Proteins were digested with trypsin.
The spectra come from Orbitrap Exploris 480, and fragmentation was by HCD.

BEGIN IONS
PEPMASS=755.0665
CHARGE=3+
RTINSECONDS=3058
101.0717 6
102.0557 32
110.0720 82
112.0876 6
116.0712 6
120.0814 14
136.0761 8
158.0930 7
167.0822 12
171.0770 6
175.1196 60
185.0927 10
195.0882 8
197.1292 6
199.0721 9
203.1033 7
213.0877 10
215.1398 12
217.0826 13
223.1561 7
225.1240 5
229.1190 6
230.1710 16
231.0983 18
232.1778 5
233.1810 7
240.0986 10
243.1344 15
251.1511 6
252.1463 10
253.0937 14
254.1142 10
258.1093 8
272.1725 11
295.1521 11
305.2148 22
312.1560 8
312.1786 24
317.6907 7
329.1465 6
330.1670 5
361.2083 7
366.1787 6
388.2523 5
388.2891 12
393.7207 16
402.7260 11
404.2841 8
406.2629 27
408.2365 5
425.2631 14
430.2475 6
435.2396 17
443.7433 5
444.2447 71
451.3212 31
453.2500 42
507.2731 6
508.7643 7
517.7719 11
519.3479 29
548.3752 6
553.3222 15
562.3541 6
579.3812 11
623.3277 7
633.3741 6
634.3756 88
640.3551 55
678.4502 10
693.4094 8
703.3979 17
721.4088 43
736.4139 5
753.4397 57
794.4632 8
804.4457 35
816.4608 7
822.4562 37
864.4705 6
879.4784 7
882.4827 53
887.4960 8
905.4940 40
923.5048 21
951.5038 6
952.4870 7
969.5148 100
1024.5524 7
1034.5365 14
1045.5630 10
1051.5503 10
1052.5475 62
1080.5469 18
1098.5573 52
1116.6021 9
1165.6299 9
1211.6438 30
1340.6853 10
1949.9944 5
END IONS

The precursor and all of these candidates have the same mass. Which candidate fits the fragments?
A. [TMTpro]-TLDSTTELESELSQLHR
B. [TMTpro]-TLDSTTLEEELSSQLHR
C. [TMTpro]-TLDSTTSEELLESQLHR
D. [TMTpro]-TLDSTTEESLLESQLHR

[TMTpro]-TLDSTTELESELSQLHR, choice A. Matches (b and y ions) = 19 for A, 15 for B, 13 for C and 15 for D.

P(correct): 99%
Fragment matches: imm. Q = 101.0717, imm. E = 102.0557, imm. H = 110.0720, imm. R-NH3 = 112.0876, y1-NH3 = 158.0930, y1 = 175.1196, int. TT-H2O = 185.0927, int. ES-H2O = 199.0721, int. TT = 203.1033, int. TE-H2O = 213.0877, int. EL-CO = 215.1398, int. ES = 217.0826, int. LH-CO = 223.1561, int. EL-H2O = 225.1240, int. LD = 229.1190, int. TE = 231.0983, int. EL = 243.1344, int. LH = 251.1511, y2-NH3 = 295.1521, tag ion = 305.2148, int. LES-H2O = 312.1560, y2 = 312.1786, int. LES = 330.1670, b1 = 406.2629, y3-NH3 = 408.2365, y3 = 425.2631, b2 = 519.3479, y4 = 553.3222, y5-NH3 = 623.3277, b3 = 634.3756, y5 = 640.3551, a4 = 693.4094, b4-H2O = 703.3979, b4 = 721.4088, y6-NH3 = 736.4139, y6 = 753.4397, a5 = 794.4632, b5-H2O = 804.4457, b5 = 822.4562, y7-H2O = 864.4705, y7 = 882.4827, b6-H2O = 905.4940, b6 = 923.5048, y8-H2O = 951.5038, y8-NH3 = 952.4870, y8 = 969.5148, a7 = 1024.5524, b7-H2O = 1034.5365, b7 = 1052.5475, y9-H2O = 1080.5469, y9 = 1098.5573, b8 = 1165.6299, y10 = 1211.6438, y11 = 1340.6853